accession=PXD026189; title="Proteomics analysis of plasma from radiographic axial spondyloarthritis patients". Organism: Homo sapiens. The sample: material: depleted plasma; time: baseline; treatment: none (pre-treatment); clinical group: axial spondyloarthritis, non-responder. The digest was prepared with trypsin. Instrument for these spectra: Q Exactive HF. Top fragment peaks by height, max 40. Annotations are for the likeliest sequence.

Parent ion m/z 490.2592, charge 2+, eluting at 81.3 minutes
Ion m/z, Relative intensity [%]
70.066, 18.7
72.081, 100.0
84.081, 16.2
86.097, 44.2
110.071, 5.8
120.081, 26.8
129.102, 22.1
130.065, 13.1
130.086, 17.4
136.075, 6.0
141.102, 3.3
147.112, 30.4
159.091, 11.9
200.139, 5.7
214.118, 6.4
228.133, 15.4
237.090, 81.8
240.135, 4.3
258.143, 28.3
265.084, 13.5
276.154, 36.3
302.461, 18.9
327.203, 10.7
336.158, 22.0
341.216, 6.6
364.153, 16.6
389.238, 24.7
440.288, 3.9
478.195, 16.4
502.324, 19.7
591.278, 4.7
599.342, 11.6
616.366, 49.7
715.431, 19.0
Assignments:
147.112 → y1
276.154 → y2
389.238 → y3
502.324 → y4
616.366 → y5
715.431 → y6
265.084 → b2
364.153 → b3
478.195 → b4
591.278 → b5
129.102 → y1-H2O
130.086 → y1-NH3
258.143 → y2-H2O
599.342 → y5-NH3
237.090 → a2
336.158 → a3
200.139 → internal-NL-CO
214.118 → internal-VN
228.133 → internal-NL
327.203 → internal-LVN
341.216 → internal-NLI
440.288 → internal-LVNL
72.081 → immonium V
84.081 → immonium K-NH3
86.097 → immonium L/I
Candidate: C[Trioxidation]LVNLIEK [probable, 85%]
PTMs: trioxidation on C1
Elemental formula: C41H74N10O15S
Precursor mass error: -1.8 ppm
Explained intensity: 85%
Backbone bonds with an ion: 6 of 7
Source protein: Complement factor B (CFB, P00751)
Organism: Homo sapiens
Measured neutral mass: 978.504 Da
Order not shown by the fragments: C1-L2